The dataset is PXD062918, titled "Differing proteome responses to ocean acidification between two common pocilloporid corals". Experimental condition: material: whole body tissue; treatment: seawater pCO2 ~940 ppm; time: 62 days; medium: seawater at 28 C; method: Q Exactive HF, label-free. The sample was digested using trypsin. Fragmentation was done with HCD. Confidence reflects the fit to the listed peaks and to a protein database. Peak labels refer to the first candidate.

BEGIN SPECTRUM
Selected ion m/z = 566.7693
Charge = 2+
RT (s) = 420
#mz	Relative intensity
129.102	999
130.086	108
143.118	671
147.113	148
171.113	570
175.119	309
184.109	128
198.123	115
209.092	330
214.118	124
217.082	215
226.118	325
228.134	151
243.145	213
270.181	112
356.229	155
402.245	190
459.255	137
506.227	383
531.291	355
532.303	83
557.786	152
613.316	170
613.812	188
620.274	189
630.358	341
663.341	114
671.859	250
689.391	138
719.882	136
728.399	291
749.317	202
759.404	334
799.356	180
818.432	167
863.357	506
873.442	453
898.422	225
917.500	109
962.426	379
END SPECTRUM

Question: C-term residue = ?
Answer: Lysine (K)

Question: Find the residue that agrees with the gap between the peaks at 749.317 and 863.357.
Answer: A gap of 114.040 fits asparagine (N), residue mass 114.043.

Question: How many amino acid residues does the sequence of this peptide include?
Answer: Peptide length = 10 residues.

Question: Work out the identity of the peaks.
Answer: 129.102 -> y_1-H2O, 130.086 -> y_1-NH3, 143.118 -> a_2, 147.113 -> y_1, 171.113 -> b_2, 270.181 -> b_3, 506.227 -> y_4, 620.274 -> y_5, 749.317 -> y_6, 799.356 -> y_7-CH4SO, 863.357 -> y_7, 898.422 -> y_8-CH4SO, 962.426 -> y_8

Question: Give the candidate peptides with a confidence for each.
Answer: {"AVVNENPM[+15.9949]DK": "secure"}

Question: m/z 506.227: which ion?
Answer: The peak at m/z 506.227 is the ion y_4, which here means the last 4 residues (PMDK), charge 1+.